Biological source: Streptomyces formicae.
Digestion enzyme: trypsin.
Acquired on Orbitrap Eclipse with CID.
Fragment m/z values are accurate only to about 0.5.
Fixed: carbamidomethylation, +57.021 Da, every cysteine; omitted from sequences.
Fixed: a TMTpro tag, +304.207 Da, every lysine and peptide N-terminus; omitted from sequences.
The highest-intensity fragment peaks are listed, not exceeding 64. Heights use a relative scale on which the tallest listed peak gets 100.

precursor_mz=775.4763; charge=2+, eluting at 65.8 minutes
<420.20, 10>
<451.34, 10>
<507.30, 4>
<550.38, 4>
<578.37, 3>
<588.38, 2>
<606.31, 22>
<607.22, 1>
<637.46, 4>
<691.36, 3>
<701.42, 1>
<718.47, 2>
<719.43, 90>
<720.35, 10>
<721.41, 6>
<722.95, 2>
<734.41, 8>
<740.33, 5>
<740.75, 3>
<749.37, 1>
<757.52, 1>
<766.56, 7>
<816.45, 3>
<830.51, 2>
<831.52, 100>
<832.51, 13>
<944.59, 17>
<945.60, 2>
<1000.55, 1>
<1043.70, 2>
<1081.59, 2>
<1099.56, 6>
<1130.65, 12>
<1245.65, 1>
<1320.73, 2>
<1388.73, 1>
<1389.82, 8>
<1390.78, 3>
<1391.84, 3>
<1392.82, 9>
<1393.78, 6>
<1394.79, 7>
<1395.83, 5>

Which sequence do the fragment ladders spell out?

The 2+ precursor ion, m/z 775.4763, has neutral mass 1548.938 Da.

y series, read from the C-terminus, beginning at water plus a proton (19.018):
y1 451.34: +432.32 = K(+304.21)
y2 550.38: +99.04 = V
y3 637.46: +87.08 = S
y4 734.41: +96.95 = P
y5 831.52: +97.11 = P
y6 944.59: +113.07 = L/I
y7 1043.70: +99.11 = V
y8 1130.65: +86.95 = S
Between the last y ion and the whole peptide (MH+): 419.30 = D with the terminal +304.21

b-ion series, N-terminus onward, starting at 1.007 (a proton):
b1 420.20: +419.19 = D with the terminal +304.21
b2 507.30: +87.10 = S
b3 606.31: +99.01 = V
b4 719.43: +113.12 = L/I
b5 816.45: +97.02 = P
b7 1000.55: +184.10 = a gap (could be A + L/I, or P + S, in either order)
b8 1099.56: +99.01 = V
From the end of the b ladder to the whole peptide (MH+, less water): 432.37 = K(+304.21)

Answer: the peptide is DSVLPPSVK, with calculated mass 1548.937 Da. The ladders do not distinguish L from I.

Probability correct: 0.99
Explained peaks: [(420.20, "b1"), (451.34, "y1"), (507.30, "b2"), (550.38, "y2"), (578.37, "a3"), (588.38, "b3-H2O"), (606.31, "b3"), (607.22, "b3 iso1"), (637.46, "y3"), (691.36, "a4"), (701.42, "b4-H2O"), (719.43, "b4"), (720.35, "b4 iso1"), (734.41, "y4"), (766.56, "precursor-H2O++"), (816.45, "b5"), (831.52, "y5"), (832.51, "y5 iso1"), (944.59, "y6"), (945.60, "y6 iso1"), (1000.55, "b7"), (1043.70, "y7"), (1081.59, "b8-H2O"), (1099.56, "b8"), (1130.65, "y8")]